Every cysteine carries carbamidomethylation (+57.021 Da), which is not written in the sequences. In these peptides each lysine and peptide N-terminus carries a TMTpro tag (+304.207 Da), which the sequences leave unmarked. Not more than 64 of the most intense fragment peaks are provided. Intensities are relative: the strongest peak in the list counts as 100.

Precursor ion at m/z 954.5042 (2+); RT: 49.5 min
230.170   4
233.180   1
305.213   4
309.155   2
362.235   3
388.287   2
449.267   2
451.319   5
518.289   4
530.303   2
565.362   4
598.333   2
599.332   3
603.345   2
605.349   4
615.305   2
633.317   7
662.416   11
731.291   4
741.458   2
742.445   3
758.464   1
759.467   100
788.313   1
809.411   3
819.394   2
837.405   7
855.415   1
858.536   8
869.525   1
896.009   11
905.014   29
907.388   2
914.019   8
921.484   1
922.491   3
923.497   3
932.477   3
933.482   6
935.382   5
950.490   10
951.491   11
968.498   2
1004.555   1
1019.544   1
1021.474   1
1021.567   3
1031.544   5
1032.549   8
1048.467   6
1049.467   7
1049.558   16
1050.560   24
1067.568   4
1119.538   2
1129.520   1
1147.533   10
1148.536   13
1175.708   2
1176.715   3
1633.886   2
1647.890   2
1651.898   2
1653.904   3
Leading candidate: GSS(+79.97)DGFIVPPNK via the M+2 peak
Confidence in the match: probable, 95%
Other candidates: nothing close
PTMs: phosphorylation on S3 | Monoisotopic mass: 1904.9894 Da | Matched intensity: 68% | Bond coverage: 10 of 11 | Protein: Adhesion G protein-coupled receptor L3 (ADGRL3, Q9HAR2) | Residues: 1417-1428 | Species: Homo sapiens | Observed mass: 1906.994 Da (M+2 peak) | Order taken from the database: S3-D4
Assigned peaks:
- 759.467: y4
- 1050.560: b8-H3PO4 13C
- 1049.558: b8-H3PO4
- 1148.536: b8 13C
- 662.416: y3
- 951.491: b7-H3PO4 13C
- 950.490: b7-H3PO4
- 1147.533: b8
- 858.536: y5
- 1049.467: b7 13C
- 633.317: b4-H3PO4
- 837.405: b6-H3PO4
- 1048.467: b7
- 451.319: y1
- 935.382: b6
- 731.291: b4
- 305.213: intact tag
- 565.362: y2
- 518.289: b3-H3PO4
- 1176.715: y8 13C
- 362.235: b1
- 742.445: y4-NH3
- 907.388: a6
- 741.458: y4-H2O
- 1119.538: a8
- 449.267: b2
- 1175.708: y8
- 309.155: int PPN
- 788.313: b5
- 1129.520: b8-H2O

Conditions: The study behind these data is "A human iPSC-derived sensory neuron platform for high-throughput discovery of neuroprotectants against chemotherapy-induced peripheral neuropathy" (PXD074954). The specimen is from Homo sapiens. For digestion, trypsin was used. Instrument: Orbitrap Ascend, HCD.